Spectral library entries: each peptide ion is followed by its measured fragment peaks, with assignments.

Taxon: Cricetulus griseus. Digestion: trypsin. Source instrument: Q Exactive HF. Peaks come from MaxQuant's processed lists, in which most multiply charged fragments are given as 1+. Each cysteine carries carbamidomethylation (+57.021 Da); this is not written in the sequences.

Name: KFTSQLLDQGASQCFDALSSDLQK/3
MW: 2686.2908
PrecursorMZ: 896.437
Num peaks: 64
147.113 10 y1
155.081 8
165.102 13
198.087 6 int(SQ-H2O)
201.124 9 int(LS)
216.098 17 int(SQ)
229.118 7 int(LD)
242.150 7 int(QL)
257.160 7 y2-H2O
258.144 15 y2-NH3
275.080 7
275.170 16 y2
280.111 12 int(CF-CO)
290.098 7 int(SSD)
291.077 8
301.114 7 int(DQG)
302.148 7
308.106 29 int(CF)
312.118 15
329.182 9 int(SQL)
357.178 9 int(LDQ)
363.189 9
367.161 9
388.255 16 y3
403.185 8 int(LSSD)
406.230 9
423.135 19 int(CFD)
503.284 12 y4
533.285 10
590.316 23 y5
592.322 7
615.251 7
631.221 8
639.331 7
644.328 7
677.347 73 y6
705.402 24 b6
790.431 36 y7
804.484 16
818.482 24 b7
857.398 9
858.384 10
861.470 48 y8
903.564 7
933.510 20 b8
958.475 8 y9-H2O
976.496 46 y9
982.483 6
990.516 10
1049.508 9 b19++
1061.588 9
1067.527 100
1089.585 7
1118.579 15 b10
1123.566 37 y10
1183.597 7
1189.627 14 b11
1215.597 9
1217.636 10
1276.646 6 b12
1283.597 26 y11
1369.674 50
1393.636 6 y12-H2O
1394.621 7 y12-NH3
Match probability: 0.99

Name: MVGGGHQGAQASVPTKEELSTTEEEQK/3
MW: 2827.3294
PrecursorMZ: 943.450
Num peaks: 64
147.113 5 y1
158.100 4
199.108 3 int(PT)
203.121 16 a2
231.117 5 b2
240.134 4
257.161 5 y2-H2O
258.146 8 y2-NH3
275.171 6 y2
301.188 3
327.203 12 int(PTK)
386.204 6 y3-H2O
404.214 4 y3
456.246 5 int(PTKE)
472.290 9
511.247 5 a6
515.249 3 y4-H2O
532.245 17 b12-H2O++
539.240 7 b6
585.285 4 int(PTKEE)
662.301 5 y5
667.301 7 b7
668.320 10
693.308 5
698.375 9 int(PTKEEL)
724.316 4 b8
763.338 14 y6
785.403 4
795.353 7 b9
833.363 7
836.375 4
851.377 4
864.395 9 y7
867.412 4
911.940 5
912.432 8
923.419 8 b10
932.425 15
950.442 7
951.428 32 y8
994.450 15 b11
1063.466 9 b12-H2O
1064.502 21 y9
1081.495 23 b12
1082.039 5
1145.539 4 y21++
1152.549 6 a13
1162.541 35 b13-H2O
1180.550 41 b13
1193.556 13 y10
1304.574 6 y11-H2O
1322.593 24 y11
1374.629 7
1450.683 13 y12
1631.742 5
1631.760 6 y14-NH3
1648.786 88 y14
1747.863 4 y15
1884.925 100
2426.136 4
2553.154 4
2597.236 12
2810.316 13
2829.356 49
Match probability: 0.99

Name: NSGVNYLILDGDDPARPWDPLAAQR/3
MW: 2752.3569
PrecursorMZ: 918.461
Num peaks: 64
174.086 2 a2
175.119 8 y1
184.072 4 b2-H2O
185.056 3 b2-NH3
187.107 2
202.082 17 b2
226.117 2
228.133 2
241.091 2 b3-H2O
259.104 12 b3
271.139 2 int(GVN)
325.195 3
330.179 3 a4
358.173 4 b4
391.196 3 int(NYL)
395.194 10
423.187 11
427.191 2
438.161 3
455.188 5 b5-NH3
508.275 3
536.272 10
601.227 3
618.249 5 b6-NH3
638.367 3 y6-NH3
649.350 2
655.389 100 y6
686.317 2
714.312 3
723.356 35 int(PARPWD)
731.337 4 b7-NH3
771.402 2
826.484 3
838.385 5
847.451 3
883.503 7
891.417 3
970.535 6
1010.432 11
1041.569 5
1053.543 12 y9
1058.606 2
1125.464 4
1130.630 2
1170.614 5
1203.624 2
1238.546 9
1283.691 5
1351.619 8
1377.724 2
1377.739 97 y12
1464.705 7
1492.766 15 y13
1627.780 3
1664.814 26 y15
1741.822 6
1779.837 7 y16
1817.987 3
1836.003 89
1892.925 18 y17
2006.012 21 y18
2119.100 12 y19
2282.150 6 y20
2396.192 8 y21
Match probability: 0.99